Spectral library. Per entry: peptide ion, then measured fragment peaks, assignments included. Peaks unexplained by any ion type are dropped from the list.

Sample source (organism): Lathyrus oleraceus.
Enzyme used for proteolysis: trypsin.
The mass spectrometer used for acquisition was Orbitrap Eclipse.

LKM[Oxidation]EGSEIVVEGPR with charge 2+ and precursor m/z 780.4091
{225.160, 4} [b2-NH3]
{242.186, 41} [b2]
{277.086, 8} [internal-M[Oxidation]E]
{312.166, 4} [y3-NH3]
{325.224, 9} [b3-CH4SO]
{329.193, 36} [y3]
{334.107, 4} [internal-M[Oxidation]EG]
{389.222, 14} [b3]
{458.237, 18} [y4]
{518.265, 7} [b4]
{557.305, 28} [y5]
{627.822, 8} [y12-CH4SO^2+]
{650.815, 4} [y12-H2O^2+]
{656.374, 34} [y6]
{659.821, 13} [y12^2+]
{691.868, 35} [y13-CH4SO^2+]
{715.353, 4} [y13-NH3^2+]
{723.868, 56} [y13^2+]
{748.411, 100} [prec-CH4SO^2+]
{769.458, 29} [y7]
{771.402, 13} [prec-H2O^2+]
{791.359, 5} [b7]
{898.501, 25} [y8]
{904.444, 6} [b8]
{985.530, 30} [y9]
{1003.508, 5} [b9]
{1024.546, 4} [y10-H2O]
{1042.553, 78} [y10]
{1153.585, 8} [y11-H2O]
{1171.595, 78} [y11]
{1231.622, 4} [b11]
{1254.632, 76} [y12-CH4SO]
{1318.631, 53} [y12]
ID confidence: confident

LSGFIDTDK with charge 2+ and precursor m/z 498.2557
{84.080, 14} [imm(K-NH3)]
{86.096, 100} [imm(L/I)]
{120.081, 36} [imm(F)]
{129.102, 19} [y1-H2O]
{130.086, 9} [y1-NH3]
{147.113, 15} [y1]
{173.128, 49} [a2]
{201.123, 26} [b2]
{240.134, 13} [b3-H2O]
{262.140, 11} [y2]
{292.130, 10} [internal-SGF]
{363.187, 31} [y3]
{377.218, 9} [a4]
{405.212, 5} [b4]
{445.193, 4} [internal-IDTD]
{460.204, 7} [y4-H2O]
{478.214, 39} [y4]
{591.298, 37} [y5]
{738.366, 15} [y6]
{777.373, 5} [y7-H2O]
{795.385, 93} [y7]
{864.406, 11} [y8-H2O]
{882.417, 97} [y8]
ID confidence: confident

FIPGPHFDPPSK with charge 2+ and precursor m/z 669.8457
{120.080, 13} [imm(F)]
{129.102, 6} [y1-H2O]
{130.086, 3} [y1-NH3]
{147.113, 4} [y1]
{233.164, 32} [a2]
{261.159, 4} [b2]
{331.197, 9} [y3]
{389.193, 3} [internal-PGPH]
{410.239, 7} [y4-H2O]
{428.250, 100} [y4]
{462.733, 6} [y8^2+]
{491.239, 4} [y9^2+]
{497.214, 10} [internal-PHFD]
{536.258, 7} [internal-PGPHF]
{539.769, 53} [y10^2+]
{651.287, 99} [internal-PGPHFD]
{661.330, 4} [prec-NH3^2+]
{690.344, 3} [y6]
{911.434, 9} [b8]
{924.455, 4} [y8]
{981.471, 5} [y9]
{1078.525, 23} [y10]
ID confidence: confident

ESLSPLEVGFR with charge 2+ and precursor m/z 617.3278
{86.096, 8} [imm(L/I)]
{102.055, 2} [a1]
{120.081, 3} [imm(F)]
{173.128, 5} [internal-SL-CO]
{175.119, 4} [y1]
{183.113, 3} [internal-SL-H2O]
{183.149, 5} [internal-PL-CO]
{189.087, 4} [a2]
{199.071, 8} [b2-H2O]
{201.123, 5} [internal-SL]
{211.144, 3} [internal-PL]
{217.082, 6} [b2]
{288.156, 2} [internal-SLS]
{312.156, 11} [b3-H2O]
{330.167, 3} [b3]
{340.187, 5} [internal-PLE]
{379.209, 10} [y3]
{399.188, 10} [b4-H2O]
{409.233, 25} [y7^2+]
{417.199, 3} [b4]
{452.749, 5} [y8^2+]
{478.278, 15} [y4]
{607.321, 18} [y5]
{720.404, 13} [y6]
{800.432, 2} [y7-NH3]
{817.458, 100} [y7]
{886.478, 2} [y8-H2O]
{904.490, 41} [y8]
{1017.573, 9} [y9]
ID confidence: confident

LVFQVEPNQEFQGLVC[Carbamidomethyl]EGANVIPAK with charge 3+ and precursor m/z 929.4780
{120.080, 18} [imm(F)]
{129.102, 6} [y1-H2O]
{130.085, 5} [y1-NH3]
{147.112, 11} [y1]
{169.097, 6} [internal-PA]
{185.164, 9} [a2]
{213.159, 9} [b2]
{218.149, 11} [y2]
{276.134, 22} [internal-FQ]
{290.080, 5} [internal-C[Carbamidomethyl]E]
{315.202, 100} [y3]
{340.161, 6} [internal-PNQ]
{342.178, 5} [internal-GANV]
{347.102, 5} [internal-C[Carbamidomethyl]EG]
{375.202, 9} [internal-VFQ]
{428.287, 16} [y4]
{469.205, 12} [internal-EPNQ]
{488.287, 12} [b4]
{504.245, 5} [internal-FQVE]
{587.355, 14} [b5]
{616.273, 5} [internal-PNQEF]
{716.396, 18} [b6]
{744.334, 16} [internal-PNQEFQ]
{769.457, 14} [y8]
{898.499, 10} [y9]
{1058.531, 31} [y10]
{1157.595, 16} [y11]
{1184.595, 9} [b10]
{1327.703, 13} [y13]
ID confidence: confident

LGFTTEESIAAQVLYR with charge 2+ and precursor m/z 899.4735
{120.081, 38} [imm(F)]
{136.074, 6} [imm(Y)]
{175.119, 15} [y1]
{249.124, 7} [internal-FT]
{288.133, 7} [internal-GFT-H2O]
{306.144, 10} [internal-GFT]
{338.183, 13} [y2]
{401.217, 9} [b4-H2O]
{419.230, 10} [b4]
{451.268, 14} [y3]
{461.187, 6} [internal-TTEE]
{550.332, 10} [y4]
{678.395, 21} [y5]
{749.432, 46} [y6]
{820.469, 100} [y7]
{933.552, 31} [y8]
{1020.585, 81} [y9]
{1149.630, 68} [y10]
{1260.651, 8} [y11-H2O]
{1278.670, 55} [y11]
{1361.711, 8} [y12-H2O]
{1379.719, 48} [y12]
{1480.778, 20} [y13]
ID confidence: confident